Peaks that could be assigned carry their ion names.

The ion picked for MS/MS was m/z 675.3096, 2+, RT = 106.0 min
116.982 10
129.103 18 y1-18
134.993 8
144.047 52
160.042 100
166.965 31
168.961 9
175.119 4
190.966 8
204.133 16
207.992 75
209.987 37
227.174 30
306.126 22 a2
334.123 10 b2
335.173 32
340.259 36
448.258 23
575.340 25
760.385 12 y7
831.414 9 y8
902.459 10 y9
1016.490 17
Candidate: M(ox)WNAAGELQDAK
Conf.: 0.90
Monoisotopic mass: 1348.6082 Da
Matched intensity: 14%
Bonds covered: 4 of 11
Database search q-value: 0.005
Protein: Isocitrate dehydrogenase [NADP] (idh, Q88FS1)
Protein's organism: Pseudomonas putida
Precursor neutral mass: 1348.605 Da
Residues whose order the peaks leave open: M1-W2, G6-K12

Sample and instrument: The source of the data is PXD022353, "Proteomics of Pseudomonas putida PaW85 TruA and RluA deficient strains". The sample comes from Pseudomonas putida KT2440. Conditions of this sample: strain: PaW85 (KT2440 isogenic); material: whole cells; genotype: wild type; medium: M9 glucose + casamino acids; time: mid-log phase. The peptides come from proteins digested with trypsin. The peptides were measured on LTQ Orbitrap XL.